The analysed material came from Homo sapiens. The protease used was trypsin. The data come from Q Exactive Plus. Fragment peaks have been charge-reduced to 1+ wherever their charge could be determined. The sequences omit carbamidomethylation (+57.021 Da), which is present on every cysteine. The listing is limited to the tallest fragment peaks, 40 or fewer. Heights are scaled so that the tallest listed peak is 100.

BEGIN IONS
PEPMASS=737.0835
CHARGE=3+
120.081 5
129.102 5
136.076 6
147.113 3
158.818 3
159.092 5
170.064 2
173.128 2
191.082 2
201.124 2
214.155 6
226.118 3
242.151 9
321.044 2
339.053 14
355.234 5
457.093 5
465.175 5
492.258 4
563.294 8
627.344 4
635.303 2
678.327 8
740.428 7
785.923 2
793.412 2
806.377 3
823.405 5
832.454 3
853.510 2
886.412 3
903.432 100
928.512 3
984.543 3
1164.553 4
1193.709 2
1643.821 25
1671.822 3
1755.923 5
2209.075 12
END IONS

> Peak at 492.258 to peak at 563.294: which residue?
Spacing 71.036 -> alanine (A), residue mass 71.037.

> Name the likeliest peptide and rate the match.
QLIVLGNKVDLLPQDAPGYR 0.99

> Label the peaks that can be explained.
y4 (492.26), y5 +A (563.29), y6 +D (678.33), y7 +Q (806.38), y8 +P (903.43), y14++ (793.41), y16 +LG (1755.92), y18++ +IV (984.54), b2 +QL (242.15), b3 +I (355.23), b11 (1193.71), y8-NH3 (886.41), a2 (214.16), internal PQ (226.12), imm(Y) (136.08)

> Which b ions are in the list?
b2, b3 and b11.

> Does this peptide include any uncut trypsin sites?
The peptide has 1, after K8.